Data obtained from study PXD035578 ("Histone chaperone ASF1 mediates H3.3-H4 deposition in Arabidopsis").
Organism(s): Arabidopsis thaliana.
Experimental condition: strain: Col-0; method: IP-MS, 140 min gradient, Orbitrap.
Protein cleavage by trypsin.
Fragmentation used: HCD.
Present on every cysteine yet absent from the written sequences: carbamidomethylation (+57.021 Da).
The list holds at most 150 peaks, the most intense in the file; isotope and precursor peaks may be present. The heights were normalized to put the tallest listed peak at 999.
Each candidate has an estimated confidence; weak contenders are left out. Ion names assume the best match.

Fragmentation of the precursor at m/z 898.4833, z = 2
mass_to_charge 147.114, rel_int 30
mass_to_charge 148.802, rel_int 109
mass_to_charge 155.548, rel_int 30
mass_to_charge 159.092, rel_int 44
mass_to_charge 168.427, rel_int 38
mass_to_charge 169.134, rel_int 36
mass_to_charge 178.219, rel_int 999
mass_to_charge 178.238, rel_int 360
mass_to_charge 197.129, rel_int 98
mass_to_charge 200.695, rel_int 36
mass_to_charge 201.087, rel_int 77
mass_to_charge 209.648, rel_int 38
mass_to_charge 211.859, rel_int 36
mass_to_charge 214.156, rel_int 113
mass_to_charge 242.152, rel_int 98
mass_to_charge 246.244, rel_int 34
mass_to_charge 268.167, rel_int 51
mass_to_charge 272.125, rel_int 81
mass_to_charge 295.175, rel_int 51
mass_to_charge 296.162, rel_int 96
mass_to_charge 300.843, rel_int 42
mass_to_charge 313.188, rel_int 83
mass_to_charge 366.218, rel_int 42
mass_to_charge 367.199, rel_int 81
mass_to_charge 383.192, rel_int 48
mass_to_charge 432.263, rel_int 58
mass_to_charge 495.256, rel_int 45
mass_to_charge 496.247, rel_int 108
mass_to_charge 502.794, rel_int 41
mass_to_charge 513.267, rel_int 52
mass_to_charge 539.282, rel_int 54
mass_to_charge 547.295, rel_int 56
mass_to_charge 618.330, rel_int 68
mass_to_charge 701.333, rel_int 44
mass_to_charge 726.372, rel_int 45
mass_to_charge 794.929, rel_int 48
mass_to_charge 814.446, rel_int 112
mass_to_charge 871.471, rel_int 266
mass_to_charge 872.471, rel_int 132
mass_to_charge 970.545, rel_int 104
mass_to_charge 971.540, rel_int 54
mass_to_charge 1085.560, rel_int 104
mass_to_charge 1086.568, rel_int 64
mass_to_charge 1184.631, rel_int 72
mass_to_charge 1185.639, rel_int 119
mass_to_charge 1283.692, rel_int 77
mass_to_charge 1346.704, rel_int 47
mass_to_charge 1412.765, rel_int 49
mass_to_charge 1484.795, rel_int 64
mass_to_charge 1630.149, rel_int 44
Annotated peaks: 147.11 y1 +K, 432.26 y3 +WV, 547.30 y4 +D, 618.33 y5 +A, 814.45 y7 +PV, 871.47 y8 +G, 970.55 y9 +V, 1085.56 y10 +D, 1184.63 y11 +V, 1283.69 y12 +V, 1412.77 y13 +E, 242.15 b2 +QL, 313.19 b3 +A, 513.27 b5 +AE, 295.18 b3-H2O, 296.16 b3-NH3, 366.22 b4-H2O, 367.20 b4-NH3, 495.26 b5-H2O, 496.25 b5-NH3, 1346.70 b14-H2O, 214.16 a2, 169.13 int PV-CO, 197.13 int PV, 201.09 int AE, 268.17 int PVA, 272.13 int AAE, 383.19 int PVAD, 159.09 immonium W, 872.47 y8 13C, 971.54 y9 13C, 1086.57 y10 13C
Rank 1: QLAAEVVDVGPVADWVK (confident, 99%)
PTMs: none | Monoisotopic mass: 1794.9516 Da | Precursor error: +0.2 ppm | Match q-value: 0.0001